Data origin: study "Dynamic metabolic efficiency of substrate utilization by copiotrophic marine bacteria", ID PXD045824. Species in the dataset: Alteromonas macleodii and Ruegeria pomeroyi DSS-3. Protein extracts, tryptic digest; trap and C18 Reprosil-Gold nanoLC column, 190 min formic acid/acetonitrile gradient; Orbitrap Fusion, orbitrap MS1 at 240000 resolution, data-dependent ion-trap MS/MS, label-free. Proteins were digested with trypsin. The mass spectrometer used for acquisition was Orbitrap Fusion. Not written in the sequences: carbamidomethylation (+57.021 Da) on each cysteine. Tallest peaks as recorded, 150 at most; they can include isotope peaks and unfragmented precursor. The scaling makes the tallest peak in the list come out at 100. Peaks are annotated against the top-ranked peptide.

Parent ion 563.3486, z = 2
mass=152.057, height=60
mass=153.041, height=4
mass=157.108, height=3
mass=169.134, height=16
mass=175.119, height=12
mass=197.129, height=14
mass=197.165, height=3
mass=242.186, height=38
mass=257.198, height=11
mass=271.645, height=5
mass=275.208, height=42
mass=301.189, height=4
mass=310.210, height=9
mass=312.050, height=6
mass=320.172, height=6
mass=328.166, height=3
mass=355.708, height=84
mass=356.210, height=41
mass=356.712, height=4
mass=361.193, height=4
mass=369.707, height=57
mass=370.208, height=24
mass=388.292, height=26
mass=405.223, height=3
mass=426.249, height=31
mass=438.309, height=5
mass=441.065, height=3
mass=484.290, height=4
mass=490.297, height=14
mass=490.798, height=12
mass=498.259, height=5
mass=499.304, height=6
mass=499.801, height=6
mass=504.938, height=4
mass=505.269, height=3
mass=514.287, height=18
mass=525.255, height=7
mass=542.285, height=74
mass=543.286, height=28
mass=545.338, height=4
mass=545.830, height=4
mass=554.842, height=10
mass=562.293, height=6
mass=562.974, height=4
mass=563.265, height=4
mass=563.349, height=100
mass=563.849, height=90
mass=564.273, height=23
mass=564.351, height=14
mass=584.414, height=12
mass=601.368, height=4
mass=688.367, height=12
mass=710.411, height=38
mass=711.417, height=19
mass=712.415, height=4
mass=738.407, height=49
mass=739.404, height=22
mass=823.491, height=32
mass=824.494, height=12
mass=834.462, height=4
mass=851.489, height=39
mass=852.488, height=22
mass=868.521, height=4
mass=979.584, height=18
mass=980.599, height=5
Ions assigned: 169.134 = int. PV-28, 197.129 = int. PV, 242.186 = int. LK, 257.198 = y2-18, 271.645 = b4(2+), 275.208 = y2, 310.210 = int. PVL, 320.172 = b5(2+), 361.193 = b6-17(2+), 369.707 = b6(2+), 370.208 = b6(2+) isotope, 388.292 = y3, 405.223 = b3, 426.249 = b7(2+), 438.309 = int. PVLK, 490.297 = b8(2+), 490.798 = b8(2+) isotope, 514.287 = a4, 525.255 = b4-17, 542.285 = b4, 543.286 = b4 isotope, 563.349 = prec(2+), 563.849 = prec(2+) isotope, 564.351 = prec(2+) 2nd isotope, 584.414 = y5, 710.411 = a6, 711.417 = a6 isotope, 712.415 = a6 2nd isotope, 738.407 = b6, 739.404 = b6 isotope, 823.491 = a7, 824.494 = a7 isotope, 834.462 = b7-17, 851.489 = b7, 852.488 = b7 isotope, 979.584 = b8
Peptide: RFTHPVLKK 99%
Modified residues: none; Calculated mass: 1124.6818 Da; Error: +0.7 ppm; Share of listed intensity explained: 73%; Bonds covered: 6 of 8; Protein match: Small ribosomal subunit protein uS17 (rpsQ, Q5LW49); Protein positions: 26-34; Stretches of unproven order: R1-T3